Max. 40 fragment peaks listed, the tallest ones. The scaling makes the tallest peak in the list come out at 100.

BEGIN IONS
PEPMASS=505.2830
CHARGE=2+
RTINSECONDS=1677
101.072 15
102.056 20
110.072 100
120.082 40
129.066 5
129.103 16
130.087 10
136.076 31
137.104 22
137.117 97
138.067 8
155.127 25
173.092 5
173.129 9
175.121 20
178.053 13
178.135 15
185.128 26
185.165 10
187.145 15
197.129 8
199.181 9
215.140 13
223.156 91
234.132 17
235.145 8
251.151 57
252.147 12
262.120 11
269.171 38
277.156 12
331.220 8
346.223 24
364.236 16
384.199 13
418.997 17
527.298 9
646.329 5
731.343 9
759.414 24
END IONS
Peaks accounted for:
110.07 imm H
136.08 imm Y
137.12 y1-H2O+
155.13 y1+
223.16 a2+
251.15 b2+
252.15 y2-NH3+
269.17 y2+
277.16 internal IY
346.22 b3-H2O+
364.24 b3+
384.20 y3+
527.30 b4+
646.33 y5+
759.41 y6+
Candidate peptides:
1. HIIYVDNK[+8.0142] [very strong, 99%]
Modifications: a heavy SILAC label on K8
Theoretical neutral mass: 1008.5484 Da
Precursor error: +3.0 ppm
Explained intensity: 61%
Protein match: Long-chain-fatty-acid--CoA ligase 4 (ACSL4, O60488)
Measured neutral mass: 1008.551 Da
Order not fixed by the main ion series: H1-I2

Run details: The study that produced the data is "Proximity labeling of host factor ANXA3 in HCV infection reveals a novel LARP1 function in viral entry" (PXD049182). The study looks for host proteins near annexin A3 (ANXA3) in hepatitis C virus-infected hepatoma cells, using BioID2 proximity labeling with SILAC quantification. ANXA3-BioID2 or BioID2-only cells, HCV-infected or uninfected, were biotin-labeled. Experimental condition: organism: Homo sapiens; hepatitis C virus; strain: Huh7.5; material: cell lysate streptavidin pull-down; extract: biotinylated proteins, streptavidin enrichment, in-gel trypsin digest. Proteolytic enzyme: trypsin. Which instrument and fragmentation? Q Exactive and HCD.